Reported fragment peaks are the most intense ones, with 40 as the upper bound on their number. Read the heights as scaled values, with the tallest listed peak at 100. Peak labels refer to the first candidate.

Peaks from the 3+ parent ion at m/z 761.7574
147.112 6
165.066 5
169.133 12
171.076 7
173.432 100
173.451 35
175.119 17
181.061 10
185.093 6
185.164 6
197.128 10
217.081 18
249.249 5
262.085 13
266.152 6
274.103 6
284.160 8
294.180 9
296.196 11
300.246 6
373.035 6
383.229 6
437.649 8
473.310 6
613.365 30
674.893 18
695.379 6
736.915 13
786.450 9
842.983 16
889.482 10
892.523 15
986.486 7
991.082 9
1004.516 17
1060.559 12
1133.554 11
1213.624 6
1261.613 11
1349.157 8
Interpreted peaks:
y1	147.112
y4	473.310
y9	1060.559
y13^2	736.915
y14^2	786.450
y15^2	842.983
y16^2	892.523
b2	217.081
Assignment: TDSPVVLVGNKLDESQKNVLK - 45%; else TDSPVVIVGNKLDESQKNVLK - 45%
The sequence fits with Ile and with Leu.
Observed mass: 2282.250 Da

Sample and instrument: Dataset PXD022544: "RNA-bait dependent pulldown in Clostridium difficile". The biological source of the sample is Clostridioides difficile 630. Recorded for this sample: strain: 630; material: cell lysate; extract: RNA-bait pull-down eluate (streptavidin beads). Peptides were generated by digestion with trypsin. Setup: Orbitrap Fusion, HCD.